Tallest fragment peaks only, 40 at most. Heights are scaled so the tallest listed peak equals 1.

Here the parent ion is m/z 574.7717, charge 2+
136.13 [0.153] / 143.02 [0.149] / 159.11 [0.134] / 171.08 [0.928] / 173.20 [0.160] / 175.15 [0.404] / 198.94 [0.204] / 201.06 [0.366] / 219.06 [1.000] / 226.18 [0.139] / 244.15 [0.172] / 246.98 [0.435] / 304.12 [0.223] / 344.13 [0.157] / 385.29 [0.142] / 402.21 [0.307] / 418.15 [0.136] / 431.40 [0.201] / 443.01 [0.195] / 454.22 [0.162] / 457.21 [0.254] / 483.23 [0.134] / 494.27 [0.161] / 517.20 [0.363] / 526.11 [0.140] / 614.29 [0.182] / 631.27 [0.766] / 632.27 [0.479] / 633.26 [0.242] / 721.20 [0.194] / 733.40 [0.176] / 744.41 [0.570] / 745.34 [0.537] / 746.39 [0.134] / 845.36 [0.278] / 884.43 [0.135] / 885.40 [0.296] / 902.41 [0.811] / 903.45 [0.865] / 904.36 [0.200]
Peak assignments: {"175.15": "y1", "402.21": "y3", "517.20": "y4", "631.27": "y5", "744.41": "y6", "845.36": "y7", "902.41": "y8", "246.98": "b2", "304.12": "b3", "884.43": "y8-H2O", "885.40": "y8-NH3", "219.06": "a2", "614.29": "y5-NH3 or b6-H2O"}
Proposed peptides:
#1 DMGTLNDNIR	confident, 99%
Error: -0.3 ppm; Intensity explained: 45%; Measured neutral mass: 1147.529 Da; Order not shown by the fragments: D1-M2, N8-I9

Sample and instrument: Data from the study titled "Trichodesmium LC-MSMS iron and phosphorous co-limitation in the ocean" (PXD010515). The sample derives from Trichodesmium erythraeum IMS101. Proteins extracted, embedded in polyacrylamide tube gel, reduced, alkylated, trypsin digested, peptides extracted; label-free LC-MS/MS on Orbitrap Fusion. Experimental condition: strain: IMS101. Proteolytic enzyme: trypsin. Measurements were performed with Orbitrap Fusion as the instrument. Expect fragment mass errors of up to 0.5 m/z.